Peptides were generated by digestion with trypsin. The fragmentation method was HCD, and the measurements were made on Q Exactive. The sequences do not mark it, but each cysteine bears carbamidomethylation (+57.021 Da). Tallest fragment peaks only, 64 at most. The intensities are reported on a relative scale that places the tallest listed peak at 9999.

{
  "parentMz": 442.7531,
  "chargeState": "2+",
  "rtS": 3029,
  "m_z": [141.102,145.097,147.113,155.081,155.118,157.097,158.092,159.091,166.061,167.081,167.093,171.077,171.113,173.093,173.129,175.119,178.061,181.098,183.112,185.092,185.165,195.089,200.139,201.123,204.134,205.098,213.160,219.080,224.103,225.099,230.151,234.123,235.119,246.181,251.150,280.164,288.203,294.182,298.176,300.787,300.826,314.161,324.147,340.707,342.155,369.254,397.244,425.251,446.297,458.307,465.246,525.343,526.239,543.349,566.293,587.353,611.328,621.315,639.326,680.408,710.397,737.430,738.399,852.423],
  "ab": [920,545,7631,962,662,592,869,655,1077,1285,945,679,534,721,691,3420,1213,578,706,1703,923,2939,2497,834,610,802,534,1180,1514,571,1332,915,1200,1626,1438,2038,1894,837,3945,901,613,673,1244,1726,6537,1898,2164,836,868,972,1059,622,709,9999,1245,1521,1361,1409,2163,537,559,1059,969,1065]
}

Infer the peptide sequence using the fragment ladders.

Converting the precursor at m/z 442.7531 (2+) to neutral mass gives 883.492 Da.

Reading the y ions from the C-terminus, with water plus a proton (19.018) as the start:
y1 147.113: +128.095 = K
y2 246.181: +99.068 = V
y4 446.297: +200.116 = a mass that would fit L/I + S, or T + V
y5 543.349: +97.052 = P
y6 680.408: +137.059 = H
y7 737.430: +57.022 = G
How far from the last y ion to MH+? 147.07 = F

Stepping through the b ions from the N-terminus, beginning from a proton (1.007):
b2 205.098: +204.091 = a mass that would fit F + G
b3 342.155: +137.057 = H
b5 526.239: +184.084 = a mass that would fit P + S
b6 639.326: +113.087 = L/I
b7 738.399: +99.073 = V
Remaining mass between the last b ion and MH+ - H2O: 128.09 = K

Between the cleavages of b 526.239 and y 446.297, by the precursor mass: 87.03 = S

Match = FGHPSLVK, mass (calc.) = 883.492 Da. Note that the steps do not separate L from I.

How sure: almost certain, 99%
Matched peaks:
m/z 147.113: y1
m/z 246.181: y2
m/z 446.297: y4
m/z 543.349: y5
m/z 680.408: y6
m/z 340.707: y6^2
m/z 737.430: y7
m/z 205.098: b2
m/z 342.155: b3
m/z 526.239: b5
m/z 639.326: b6
m/z 738.399: b7
m/z 525.343: y5-18
m/z 324.147: b3-18
m/z 621.315: b6-18
m/z 314.161: a3
m/z 611.328: a6
m/z 710.397: a7
m/z 280.164: internal PSL-18
m/z 298.176: internal PSL
m/z 397.244: internal PSLV